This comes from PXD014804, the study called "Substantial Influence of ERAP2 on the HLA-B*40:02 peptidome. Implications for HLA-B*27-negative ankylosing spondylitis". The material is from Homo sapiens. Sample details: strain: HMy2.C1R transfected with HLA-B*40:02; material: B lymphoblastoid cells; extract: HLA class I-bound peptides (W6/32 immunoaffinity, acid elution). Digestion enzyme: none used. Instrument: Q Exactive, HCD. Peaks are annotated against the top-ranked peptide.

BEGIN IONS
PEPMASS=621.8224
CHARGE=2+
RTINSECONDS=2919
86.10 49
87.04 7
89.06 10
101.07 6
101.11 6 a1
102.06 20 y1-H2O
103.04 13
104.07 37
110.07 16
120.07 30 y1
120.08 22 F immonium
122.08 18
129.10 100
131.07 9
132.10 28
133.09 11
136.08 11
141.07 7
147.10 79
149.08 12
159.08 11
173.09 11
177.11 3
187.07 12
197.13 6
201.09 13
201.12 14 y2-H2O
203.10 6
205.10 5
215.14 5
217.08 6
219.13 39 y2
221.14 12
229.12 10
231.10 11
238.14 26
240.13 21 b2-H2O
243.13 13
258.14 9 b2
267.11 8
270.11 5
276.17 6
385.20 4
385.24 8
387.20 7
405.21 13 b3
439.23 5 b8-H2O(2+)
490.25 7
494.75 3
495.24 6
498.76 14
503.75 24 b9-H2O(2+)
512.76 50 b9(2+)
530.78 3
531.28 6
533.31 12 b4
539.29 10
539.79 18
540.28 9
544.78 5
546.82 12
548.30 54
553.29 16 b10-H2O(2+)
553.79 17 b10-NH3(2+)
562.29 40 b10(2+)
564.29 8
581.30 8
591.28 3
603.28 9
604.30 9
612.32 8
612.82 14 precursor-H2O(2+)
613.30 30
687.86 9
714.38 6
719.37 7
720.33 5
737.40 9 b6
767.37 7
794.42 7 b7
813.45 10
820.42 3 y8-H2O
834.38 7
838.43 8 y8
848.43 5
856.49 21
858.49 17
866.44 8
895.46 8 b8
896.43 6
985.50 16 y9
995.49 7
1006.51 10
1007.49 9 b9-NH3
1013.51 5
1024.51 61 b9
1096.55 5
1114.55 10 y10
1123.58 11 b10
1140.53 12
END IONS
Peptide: KEFKGFGTEVT
Estimated probability: 0.99
Could also be: n/a
Modifications: none | Theoretical neutral mass: 1241.6292 Da | Precursor error: +0.8 ppm | Explained intensity: 34% | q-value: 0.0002 | Protein's organism: Homo sapiens | Stretches of unproven order: G5-F6